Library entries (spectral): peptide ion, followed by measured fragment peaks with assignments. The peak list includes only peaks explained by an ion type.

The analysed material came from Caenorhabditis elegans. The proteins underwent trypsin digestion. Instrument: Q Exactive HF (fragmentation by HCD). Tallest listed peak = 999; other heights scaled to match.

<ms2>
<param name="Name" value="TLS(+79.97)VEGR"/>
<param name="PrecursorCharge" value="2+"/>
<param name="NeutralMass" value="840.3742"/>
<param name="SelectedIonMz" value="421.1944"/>
<mz>72.081 74.060 84.045 86.097 112.087 175.119 187.144 197.129 215.139 232.140 265.139 284.161 321.681 361.184 460.250 529.273 627.252 642.350</mz>
<intensity>184 161 36 384 23 33 999 21 153 138 26 39 42 161 81 526 26 41</intensity>
<assignment>"imm V" "a1" "imm E-H2O" "imm L/I" "imm R-NH3" "y1" "a2" "b2-H2O" "b2" "y2" "y5-H3PO4²⁺" "b3-H3PO4" "y6-H3PO4²⁺" "y3" "y4" "y5-H3PO4" "y5" "y6-H3PO4"</assignment>
</ms2>
Match confidence: 99%

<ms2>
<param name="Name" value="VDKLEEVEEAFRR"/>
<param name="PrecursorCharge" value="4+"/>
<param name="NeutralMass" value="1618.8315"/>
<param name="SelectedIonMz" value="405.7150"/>
<mz>120.081 175.119 187.107 201.124 215.139 229.118 243.134 244.129 259.094 275.166 339.686 357.214 372.176 395.202 453.746 461.261 507.594 518.264 532.300 549.324 573.782 582.786 630.321 639.328 661.343 790.386</mz>
<intensity>110 265 31 126 29 27 44 155 37 99 117 87 28 33 248 33 149 189 28 33 84 586 95 999 41 40</intensity>
<assignment>"imm F" "y1" "a2" "internal EV-CO" "internal LE-CO" "internal EV" "internal LE" "internal DK" "internal EE" "y4²⁺" "y5²⁺" "internal DKL" "internal LEE" "y6-H2O²⁺" "y7²⁺" "y3-NH3" "y12³⁺" "y8²⁺" "y4-NH3" "y4" "y9-H2O²⁺" "y9²⁺" "y10-H2O²⁺" "y10²⁺" "y5-NH3" "y6-NH3"</assignment>
</ms2>
Match confidence: 99%

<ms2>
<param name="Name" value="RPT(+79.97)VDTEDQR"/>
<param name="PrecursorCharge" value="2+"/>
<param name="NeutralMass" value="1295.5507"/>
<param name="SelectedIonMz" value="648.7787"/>
<mz>101.071 102.055 112.087 157.109 175.119 254.161 303.178 337.198 436.267 599.795 763.325 862.388 896.416 945.423 994.400</mz>
<intensity>221 37 44 39 110 556 999 127 35 949 64 120 279 177 50</intensity>
<assignment>"imm Q" "imm E" "imm R-NH3" "y1-H2O" "y1" "b2" "y2" "b3-H3PO4" "b4-H3PO4" "precursor-H3PO4²⁺" "y6" "y7" "b8-H3PO4" "y8-H3PO4" "b8"</assignment>
</ms2>
Match confidence: 90%